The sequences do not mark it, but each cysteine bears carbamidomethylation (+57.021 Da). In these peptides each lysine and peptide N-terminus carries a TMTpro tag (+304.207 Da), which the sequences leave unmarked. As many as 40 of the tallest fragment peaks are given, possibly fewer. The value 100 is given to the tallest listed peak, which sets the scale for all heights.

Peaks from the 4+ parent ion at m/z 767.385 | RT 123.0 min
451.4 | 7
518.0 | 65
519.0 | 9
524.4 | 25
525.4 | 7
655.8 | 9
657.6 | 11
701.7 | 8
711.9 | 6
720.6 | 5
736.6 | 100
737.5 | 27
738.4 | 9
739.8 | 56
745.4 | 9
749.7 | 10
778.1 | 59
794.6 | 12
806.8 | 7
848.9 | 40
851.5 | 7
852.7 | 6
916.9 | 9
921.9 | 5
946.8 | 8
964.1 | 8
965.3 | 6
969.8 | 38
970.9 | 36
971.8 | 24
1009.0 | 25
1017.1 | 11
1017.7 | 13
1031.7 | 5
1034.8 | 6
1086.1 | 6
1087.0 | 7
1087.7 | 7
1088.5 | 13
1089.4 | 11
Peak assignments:
524.4	y3 +YWR
736.6	y5 +PD
851.5	y6 +D
1017.1	y13 2+
518.0	b6 2+
655.8	b8 2+ +QF
711.9	b9 2+ +L
657.6	b11 3+ +DK
739.8	b13 3+ +MD
778.1	b14 3+ +D
525.4	y3 isotope
737.5	y5 isotope
Sequence: TRDELDQFLDKMDDPDYWR
Estimated confidence: strong, 90%
Chemical formula: C123[13C]14H206N30[15N]4O43S; Explained intensity: 52%; Bonds covered: 7 of 18; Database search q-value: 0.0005; Neutral mass: 3065.511 Da; Residues the ladder does not order: T1-D6, Q7-F8, D10-K11, M12-D13, P15-D16, Y17-R19

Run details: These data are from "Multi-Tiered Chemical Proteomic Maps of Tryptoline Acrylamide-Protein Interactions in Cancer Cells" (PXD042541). The sample comes from Homo sapiens. The sample: strain: Ramos; material: cells. Digestion protease: trypsin. The spectra were recorded with CID fragmentation. Fragment m/z values are accurate only to about 0.5.